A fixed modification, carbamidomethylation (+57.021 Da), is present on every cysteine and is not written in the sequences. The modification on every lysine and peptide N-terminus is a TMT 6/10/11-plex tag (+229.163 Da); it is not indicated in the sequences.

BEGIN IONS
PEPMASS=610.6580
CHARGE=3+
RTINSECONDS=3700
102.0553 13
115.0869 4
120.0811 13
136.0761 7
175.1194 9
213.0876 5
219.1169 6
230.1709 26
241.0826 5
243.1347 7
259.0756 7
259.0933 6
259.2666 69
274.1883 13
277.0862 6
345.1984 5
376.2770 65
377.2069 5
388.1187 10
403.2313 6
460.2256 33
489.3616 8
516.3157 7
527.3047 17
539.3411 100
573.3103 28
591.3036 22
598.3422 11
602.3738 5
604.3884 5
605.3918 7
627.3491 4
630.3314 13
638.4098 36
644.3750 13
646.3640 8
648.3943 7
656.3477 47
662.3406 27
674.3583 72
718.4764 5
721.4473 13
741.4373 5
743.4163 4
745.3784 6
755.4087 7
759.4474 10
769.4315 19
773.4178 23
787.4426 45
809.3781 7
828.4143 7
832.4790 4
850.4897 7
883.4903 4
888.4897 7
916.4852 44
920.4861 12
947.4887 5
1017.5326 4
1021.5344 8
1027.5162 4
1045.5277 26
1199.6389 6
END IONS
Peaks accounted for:
mz,ion
539.3411,y2+
674.3583,b4+
376.2770,y1+
656.3477,b4-H2O+
787.4426,b5+
916.4852,b6+
638.4098,y3+
460.2256,b2+
573.3103,b3+
1045.5277,b7+
230.1709,intact tag
769.4315,b5-H2O+
102.0553,immonium E
721.4473,y4-CH4SO+
759.4474,a5+
646.3640,a4+
888.4897,a6+
243.1347,int(LE)
850.4897,y5-CH4SO+
259.0756,int(EM(ox)-H2O)
136.0761,immonium Y
277.0862,int(EM(ox))
259.0933,int(EE)
241.0826,int(EE-H2O)
345.1984,b1+
1017.5326,a7+
1027.5162,b7-H2O+
Match: DDLTLEEM(ox)VYK
Confidence in the match: 0.99
Mods: oxidation on M8
Chemical formula: C75[13C]8H134N14[15N]2O27S
Mass error: -0.7 ppm
Intensity explained: 63%
Backbone bonds with an ion: 10 of 10
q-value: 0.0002
Organism: Bacillus subtilis
Measured neutral mass: 1828.952 Da
Order not shown by the fragments: none

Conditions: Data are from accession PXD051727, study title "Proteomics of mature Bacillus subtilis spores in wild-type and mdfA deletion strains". Organism: Bacillus subtilis PY79. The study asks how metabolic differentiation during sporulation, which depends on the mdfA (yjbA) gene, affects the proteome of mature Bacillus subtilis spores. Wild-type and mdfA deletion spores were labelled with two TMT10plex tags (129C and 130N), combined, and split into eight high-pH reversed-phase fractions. Proteolytic enzyme: trypsin. Instrument used: Orbitrap Fusion.